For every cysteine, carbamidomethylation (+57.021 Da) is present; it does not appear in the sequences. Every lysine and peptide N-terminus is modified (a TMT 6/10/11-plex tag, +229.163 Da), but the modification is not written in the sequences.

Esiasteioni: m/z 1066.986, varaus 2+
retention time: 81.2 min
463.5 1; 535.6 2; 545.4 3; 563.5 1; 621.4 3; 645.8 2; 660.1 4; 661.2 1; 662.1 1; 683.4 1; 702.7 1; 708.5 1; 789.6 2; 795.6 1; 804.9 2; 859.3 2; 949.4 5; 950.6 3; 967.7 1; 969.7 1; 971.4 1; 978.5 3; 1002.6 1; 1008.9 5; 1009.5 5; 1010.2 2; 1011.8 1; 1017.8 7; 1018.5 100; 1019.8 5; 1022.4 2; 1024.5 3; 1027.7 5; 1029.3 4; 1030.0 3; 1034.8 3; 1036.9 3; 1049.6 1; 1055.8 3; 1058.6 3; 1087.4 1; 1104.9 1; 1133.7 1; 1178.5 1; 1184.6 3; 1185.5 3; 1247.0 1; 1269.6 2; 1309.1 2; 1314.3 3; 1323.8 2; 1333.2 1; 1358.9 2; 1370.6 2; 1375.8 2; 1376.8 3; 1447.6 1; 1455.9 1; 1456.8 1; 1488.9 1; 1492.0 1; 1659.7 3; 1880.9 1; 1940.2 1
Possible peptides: {"EADDES[Phospho]LDEQASASK": "toss-up", "EADDESLDEQAS[Phospho]ASK": "long shot"}
Peaks accounted for for the leading candidate: precursor-98^2+ 1018.5, y7 949.4, b4 660.1, y4 621.4, b14-98 1659.7, b3 545.4, b8 1184.6, y11-98 1375.8, b4 isotope 661.2, b7-98 971.4

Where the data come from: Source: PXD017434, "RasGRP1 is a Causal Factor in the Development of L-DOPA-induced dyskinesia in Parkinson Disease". Taxon: Mus musculus. The proteins had been digested by trypsin. Instrument and fragmentation method: Orbitrap Fusion, CID. Fragment m/z values are accurate only to about 0.5.